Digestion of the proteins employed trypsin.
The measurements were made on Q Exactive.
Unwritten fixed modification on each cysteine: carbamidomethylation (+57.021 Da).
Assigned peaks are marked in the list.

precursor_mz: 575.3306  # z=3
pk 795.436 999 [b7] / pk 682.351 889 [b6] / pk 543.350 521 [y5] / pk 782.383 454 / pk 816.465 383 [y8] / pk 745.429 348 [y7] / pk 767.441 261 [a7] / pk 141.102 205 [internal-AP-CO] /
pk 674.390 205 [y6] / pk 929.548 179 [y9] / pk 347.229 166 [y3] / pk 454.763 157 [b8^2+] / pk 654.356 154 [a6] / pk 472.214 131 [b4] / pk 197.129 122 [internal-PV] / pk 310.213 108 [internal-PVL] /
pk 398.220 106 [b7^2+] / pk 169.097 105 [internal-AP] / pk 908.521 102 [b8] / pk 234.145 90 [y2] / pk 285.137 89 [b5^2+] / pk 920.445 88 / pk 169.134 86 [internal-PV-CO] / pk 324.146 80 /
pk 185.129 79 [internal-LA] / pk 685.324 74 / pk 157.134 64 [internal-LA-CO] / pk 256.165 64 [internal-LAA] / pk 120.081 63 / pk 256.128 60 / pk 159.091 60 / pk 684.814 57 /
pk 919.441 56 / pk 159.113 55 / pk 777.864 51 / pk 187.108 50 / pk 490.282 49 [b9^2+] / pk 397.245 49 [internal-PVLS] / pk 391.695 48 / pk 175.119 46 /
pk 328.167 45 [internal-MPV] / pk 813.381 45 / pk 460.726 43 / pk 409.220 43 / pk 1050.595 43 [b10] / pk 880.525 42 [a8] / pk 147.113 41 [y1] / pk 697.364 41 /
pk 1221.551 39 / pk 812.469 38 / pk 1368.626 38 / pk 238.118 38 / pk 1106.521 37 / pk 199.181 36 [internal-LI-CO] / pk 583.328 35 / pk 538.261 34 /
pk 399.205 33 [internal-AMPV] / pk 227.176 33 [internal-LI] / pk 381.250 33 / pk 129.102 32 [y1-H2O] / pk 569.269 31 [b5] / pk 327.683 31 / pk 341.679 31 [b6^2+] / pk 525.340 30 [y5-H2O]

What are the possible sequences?
1. DREAPLILAAMPVLSK (confidence 99%)

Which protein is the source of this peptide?
ABC transporter substrate-binding protein (F7D13_10795, A0ABX6EM08, Methylocystis rosea), residues 198 to 213 (not unique: other genes encoding it, 1).

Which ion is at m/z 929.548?
The signal at m/z 929.548 corresponds to y9, namely the last 9 residues (LAAMPVLSK), charge 1+.